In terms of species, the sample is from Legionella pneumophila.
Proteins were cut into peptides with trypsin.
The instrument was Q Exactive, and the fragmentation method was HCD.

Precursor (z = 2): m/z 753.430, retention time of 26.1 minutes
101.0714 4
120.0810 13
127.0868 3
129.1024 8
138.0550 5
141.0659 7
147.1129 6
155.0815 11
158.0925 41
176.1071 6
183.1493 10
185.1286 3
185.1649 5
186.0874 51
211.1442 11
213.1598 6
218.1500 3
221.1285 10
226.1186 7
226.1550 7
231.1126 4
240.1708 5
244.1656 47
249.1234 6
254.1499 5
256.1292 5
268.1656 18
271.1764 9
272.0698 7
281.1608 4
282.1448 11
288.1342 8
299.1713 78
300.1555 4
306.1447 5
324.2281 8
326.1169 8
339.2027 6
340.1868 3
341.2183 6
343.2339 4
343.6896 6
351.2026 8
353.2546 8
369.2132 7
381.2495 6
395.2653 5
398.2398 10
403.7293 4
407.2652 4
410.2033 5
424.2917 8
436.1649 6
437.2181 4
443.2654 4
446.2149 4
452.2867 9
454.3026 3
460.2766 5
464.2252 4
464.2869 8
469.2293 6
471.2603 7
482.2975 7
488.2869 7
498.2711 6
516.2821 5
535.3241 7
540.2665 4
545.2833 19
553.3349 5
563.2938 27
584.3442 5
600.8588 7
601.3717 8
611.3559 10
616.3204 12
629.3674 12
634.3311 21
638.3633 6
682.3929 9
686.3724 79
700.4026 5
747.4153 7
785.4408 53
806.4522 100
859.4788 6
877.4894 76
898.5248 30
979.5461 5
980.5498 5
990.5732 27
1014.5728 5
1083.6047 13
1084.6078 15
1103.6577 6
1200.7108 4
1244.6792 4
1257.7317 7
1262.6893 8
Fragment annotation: 120.0810 -> F immonium, 129.1024 -> y1-H2O, 147.1129 -> y1, 221.1285 -> a2, 226.1186 -> internal-PAG, 226.1550 -> y2-H2O, 231.1126 -> b2-H2O, 244.1656 -> y2, 249.1234 -> b2, 256.1292 -> internal-TGP, 268.1656 -> internal-GPL, 288.1342 -> b3-H2O, 306.1447 -> b3, 324.2281 -> internal-PLL, 343.2339 -> y3, 369.2132 -> internal-TGPL, 381.2495 -> internal-GPLL, 395.2653 -> internal-PLLA, 403.7293 -> y8²⁺, 464.2252 -> internal-PAGHT, 488.2869 -> a5, 498.2711 -> b5-H2O, 516.2821 -> b5, 563.2938 -> internal-PAGHTV, 600.8588 -> y12²⁺, 601.3717 -> a6, 611.3559 -> b6-H2O, 629.3674 -> b6, 638.3633 -> y6, 682.3929 -> b7-H2O, 700.4026 -> b7, 806.4522 -> y8, 859.4788 -> y9-H2O, 877.4894 -> y9, 990.5732 -> y10, 1103.6577 -> y11, 1200.7108 -> y12, 1244.6792 -> b13-H2O, 1257.7317 -> y13, 1262.6893 -> b13
Rank 1: FTGPLLAPAGHTVPK (near certain, 99%)
PTMs: none
Formula: C71H112N18O18
Theoretical neutral mass: 1504.8402 Da
Share of listed intensity explained: 42%
Bonds covered: 10 of 14
Measured neutral mass: 1504.845 Da
Cleavage: one end was not made by the enzyme
Order not shown by the fragments: F1-T2, P8-A9, G10-T12